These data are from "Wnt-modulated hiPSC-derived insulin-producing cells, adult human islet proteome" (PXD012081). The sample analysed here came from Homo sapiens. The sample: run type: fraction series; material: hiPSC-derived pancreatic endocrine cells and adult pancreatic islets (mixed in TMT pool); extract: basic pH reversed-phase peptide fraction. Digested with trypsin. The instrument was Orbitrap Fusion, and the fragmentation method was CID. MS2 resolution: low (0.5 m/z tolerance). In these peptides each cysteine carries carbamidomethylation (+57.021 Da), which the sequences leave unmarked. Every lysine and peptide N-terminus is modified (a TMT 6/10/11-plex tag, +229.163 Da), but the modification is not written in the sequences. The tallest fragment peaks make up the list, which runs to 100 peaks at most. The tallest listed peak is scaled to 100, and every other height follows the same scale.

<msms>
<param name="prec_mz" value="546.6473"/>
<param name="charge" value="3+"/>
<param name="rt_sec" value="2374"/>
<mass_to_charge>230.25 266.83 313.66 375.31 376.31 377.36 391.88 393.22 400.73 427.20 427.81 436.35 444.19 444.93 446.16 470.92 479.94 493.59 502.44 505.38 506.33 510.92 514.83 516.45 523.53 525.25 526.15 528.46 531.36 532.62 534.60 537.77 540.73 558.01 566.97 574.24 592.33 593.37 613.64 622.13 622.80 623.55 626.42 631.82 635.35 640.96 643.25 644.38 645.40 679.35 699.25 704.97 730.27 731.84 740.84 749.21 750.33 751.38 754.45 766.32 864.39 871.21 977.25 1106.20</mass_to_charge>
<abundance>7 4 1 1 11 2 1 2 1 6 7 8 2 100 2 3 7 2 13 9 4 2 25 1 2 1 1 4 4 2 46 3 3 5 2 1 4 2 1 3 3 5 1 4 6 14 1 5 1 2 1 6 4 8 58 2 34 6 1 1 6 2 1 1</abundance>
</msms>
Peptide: YLEDGGLERK
Conf.: 99%
Not ruled out: none found
Chemical formula: C67[13C]8H122N16[15N]2O22
Calculated mass: 1636.9190 Da
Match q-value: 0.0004
Source protein: Epoxide hydrolase 1 (EPHX1, P07099)
Location: 339-348
Neutral mass: 1636.920 Da
Residues the ladder does not order: L7-E8
Identified fragments: y6²⁺ = 444.93, b4 = 750.33, y7²⁺ = 502.44, y1 = 376.31, b3 = 635.35, b4 iso1 = 751.38, b6 = 864.39, y3-NH3 = 644.38, b9²⁺ = 631.82, b2 = 506.33, y2²⁺ = 266.83, y1 iso1 = 377.36, b1 = 393.22, y8²⁺ = 566.97, y3-NH3 iso1 = 645.40